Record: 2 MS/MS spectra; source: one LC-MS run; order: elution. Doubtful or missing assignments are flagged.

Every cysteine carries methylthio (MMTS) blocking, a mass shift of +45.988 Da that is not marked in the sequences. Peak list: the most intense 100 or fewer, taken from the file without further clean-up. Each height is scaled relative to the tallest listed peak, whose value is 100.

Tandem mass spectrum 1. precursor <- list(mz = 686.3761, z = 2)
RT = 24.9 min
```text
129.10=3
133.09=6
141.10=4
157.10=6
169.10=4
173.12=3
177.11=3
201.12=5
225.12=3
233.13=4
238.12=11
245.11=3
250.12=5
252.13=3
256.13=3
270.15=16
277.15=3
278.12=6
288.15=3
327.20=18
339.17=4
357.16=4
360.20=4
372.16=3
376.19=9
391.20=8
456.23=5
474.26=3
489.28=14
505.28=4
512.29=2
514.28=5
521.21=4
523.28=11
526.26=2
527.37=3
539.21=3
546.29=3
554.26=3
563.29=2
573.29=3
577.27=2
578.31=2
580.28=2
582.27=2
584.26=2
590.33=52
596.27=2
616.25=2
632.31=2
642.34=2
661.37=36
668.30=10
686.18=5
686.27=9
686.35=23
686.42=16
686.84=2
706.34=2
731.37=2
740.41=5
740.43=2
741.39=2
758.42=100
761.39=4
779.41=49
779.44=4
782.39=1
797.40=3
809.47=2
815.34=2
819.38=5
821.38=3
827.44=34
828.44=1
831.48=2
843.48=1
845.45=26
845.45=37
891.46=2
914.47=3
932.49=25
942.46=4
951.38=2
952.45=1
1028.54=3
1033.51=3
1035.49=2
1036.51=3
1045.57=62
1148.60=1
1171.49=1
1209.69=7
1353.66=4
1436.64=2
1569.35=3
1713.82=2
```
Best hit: no reliable match

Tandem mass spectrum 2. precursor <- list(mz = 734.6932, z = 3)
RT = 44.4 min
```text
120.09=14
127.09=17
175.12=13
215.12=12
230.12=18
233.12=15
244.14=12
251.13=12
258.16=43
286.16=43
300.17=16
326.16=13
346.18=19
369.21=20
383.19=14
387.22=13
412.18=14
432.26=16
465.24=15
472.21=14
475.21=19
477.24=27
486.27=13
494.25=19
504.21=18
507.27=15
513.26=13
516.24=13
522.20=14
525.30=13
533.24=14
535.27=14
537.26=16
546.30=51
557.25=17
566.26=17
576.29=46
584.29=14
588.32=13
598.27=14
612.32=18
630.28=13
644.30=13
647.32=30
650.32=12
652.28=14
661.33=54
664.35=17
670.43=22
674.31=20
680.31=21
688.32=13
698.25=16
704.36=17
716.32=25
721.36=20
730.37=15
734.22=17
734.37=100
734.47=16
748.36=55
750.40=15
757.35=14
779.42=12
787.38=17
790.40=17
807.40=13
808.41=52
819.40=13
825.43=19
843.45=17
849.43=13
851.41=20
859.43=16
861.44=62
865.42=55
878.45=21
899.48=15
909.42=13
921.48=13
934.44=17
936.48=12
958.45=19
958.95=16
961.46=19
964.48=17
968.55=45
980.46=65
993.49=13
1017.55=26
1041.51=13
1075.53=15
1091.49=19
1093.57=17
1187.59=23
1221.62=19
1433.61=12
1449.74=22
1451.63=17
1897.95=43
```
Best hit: no confident match

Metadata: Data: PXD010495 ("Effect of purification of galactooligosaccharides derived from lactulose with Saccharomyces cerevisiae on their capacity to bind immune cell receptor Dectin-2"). The sample under study is from Saccharomyces cerevisiae. Proteins methanol/chloroform precipitated, denatured in urea/thiourea, reduced with TCEP, blocked with MMTS, trypsin digested, C18 desalted; nanoLC C18 100 min gradient, TripleTOF 5600 positive ESI, information-dependent acquisition. Enzyme: trypsin. Mass spectrometer: TripleTOF 5600.